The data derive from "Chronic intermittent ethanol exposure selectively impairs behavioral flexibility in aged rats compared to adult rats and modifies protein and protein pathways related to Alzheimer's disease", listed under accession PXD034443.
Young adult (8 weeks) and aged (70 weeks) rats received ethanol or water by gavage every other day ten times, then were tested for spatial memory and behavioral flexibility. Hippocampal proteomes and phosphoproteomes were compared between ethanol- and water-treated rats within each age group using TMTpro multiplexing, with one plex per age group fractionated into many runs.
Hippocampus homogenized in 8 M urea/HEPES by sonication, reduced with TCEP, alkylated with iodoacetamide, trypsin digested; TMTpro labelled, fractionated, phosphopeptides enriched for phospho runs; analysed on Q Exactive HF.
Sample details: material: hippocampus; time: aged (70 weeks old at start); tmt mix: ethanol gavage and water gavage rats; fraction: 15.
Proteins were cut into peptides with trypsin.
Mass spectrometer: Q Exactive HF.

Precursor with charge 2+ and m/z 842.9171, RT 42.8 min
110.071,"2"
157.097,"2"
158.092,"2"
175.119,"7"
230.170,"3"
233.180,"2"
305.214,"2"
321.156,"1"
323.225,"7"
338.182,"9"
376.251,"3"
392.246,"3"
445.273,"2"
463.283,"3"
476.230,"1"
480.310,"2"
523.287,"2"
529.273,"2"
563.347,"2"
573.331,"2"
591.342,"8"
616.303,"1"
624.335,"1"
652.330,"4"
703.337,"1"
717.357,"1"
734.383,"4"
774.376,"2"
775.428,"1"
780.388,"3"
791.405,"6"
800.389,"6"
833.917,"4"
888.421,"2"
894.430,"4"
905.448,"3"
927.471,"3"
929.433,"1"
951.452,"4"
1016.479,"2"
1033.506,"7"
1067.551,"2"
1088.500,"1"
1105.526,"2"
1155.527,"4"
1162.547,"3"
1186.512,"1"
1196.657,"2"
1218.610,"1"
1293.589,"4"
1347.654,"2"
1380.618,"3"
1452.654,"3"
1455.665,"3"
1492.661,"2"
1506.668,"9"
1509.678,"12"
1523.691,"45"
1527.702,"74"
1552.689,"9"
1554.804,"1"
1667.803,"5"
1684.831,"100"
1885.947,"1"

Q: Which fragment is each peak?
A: [(175.119, "y1"), (338.182, "y2"), (734.383, "y6"), (791.405, "y7"), (905.448, "y8"), (1033.506, "y9"), (1162.547, "y10"), (1293.589, "y11"), (392.246, "b1"), (523.287, "b2"), (652.330, "b3"), (780.388, "b4"), (894.430, "b5"), (951.452, "b6"), (1105.526, "b8"), (1218.610, "b9"), (1347.654, "b10"), (158.092, "y1-17"), (321.156, "y2-17"), (717.357, "y6-17"), (774.376, "y7-17"), (888.421, "y8-17"), (1016.479, "y9-17"), (1088.500, "b8-17"), (624.335, "a3"), (833.917, "p-18^2"), (1684.831, "p"), (305.214, "cleaved tag")]

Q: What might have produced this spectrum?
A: [TMTpro]-SMEQNGPGLEYR
How sure: 0.99

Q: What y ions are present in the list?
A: y1, y2, y6, y7, y8, y9, y10 and y11.

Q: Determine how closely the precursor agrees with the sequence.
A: The computed m/z is 842.9178; the error is therefore -0.9 ppm.

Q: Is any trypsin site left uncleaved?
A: It has none.

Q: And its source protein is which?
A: Neural cell adhesion molecule L1-like protein (Chl1, M0RC17), residues 752 to 763.